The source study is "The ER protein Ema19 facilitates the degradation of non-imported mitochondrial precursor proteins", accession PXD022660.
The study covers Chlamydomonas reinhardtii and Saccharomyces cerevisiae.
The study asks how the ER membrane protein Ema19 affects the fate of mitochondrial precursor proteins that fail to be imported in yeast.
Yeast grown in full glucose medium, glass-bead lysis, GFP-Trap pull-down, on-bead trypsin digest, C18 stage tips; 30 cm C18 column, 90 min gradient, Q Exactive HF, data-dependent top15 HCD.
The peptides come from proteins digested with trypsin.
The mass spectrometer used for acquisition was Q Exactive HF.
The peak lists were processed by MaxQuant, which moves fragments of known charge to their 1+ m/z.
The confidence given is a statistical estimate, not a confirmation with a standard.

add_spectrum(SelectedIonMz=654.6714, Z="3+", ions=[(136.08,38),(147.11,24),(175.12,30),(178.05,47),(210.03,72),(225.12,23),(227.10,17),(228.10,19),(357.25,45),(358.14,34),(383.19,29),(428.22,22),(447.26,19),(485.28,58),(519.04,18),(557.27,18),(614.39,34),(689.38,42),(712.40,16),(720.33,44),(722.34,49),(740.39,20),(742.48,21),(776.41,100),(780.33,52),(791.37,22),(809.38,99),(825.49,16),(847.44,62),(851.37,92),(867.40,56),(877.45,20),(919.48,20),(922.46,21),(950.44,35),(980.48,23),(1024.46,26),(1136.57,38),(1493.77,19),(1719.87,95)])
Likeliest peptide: (+42.01)-SIPETQKGVIFYESHGK (very high, 99%)
PTMs: acetylation on the N-terminus
Chemical formula: C89H136N22O28
Precursor mass error: +1.5 ppm
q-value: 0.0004
Source protein: Alcohol dehydrogenase 1 (ADH1, P00330)
Residues: 2-18
Taxon: Saccharomyces cerevisiae
Observed mass: 1960.992 Da
Residues whose order the peaks leave open: S1-I2, P3-E4, T5-K7, G8-V9, S14-G16
Peak labels: 147.11 [y1+]; 428.22 [y4+]; 557.27 [y5+]; 720.33 [y6+]; 867.40 [y7+]; 980.48 [y8+]; 1136.57 [y10+]; 1493.77 [y13+]; 1719.87 [y15+]; 225.12 [b2-H2O+]; 136.08 [imm(Y)]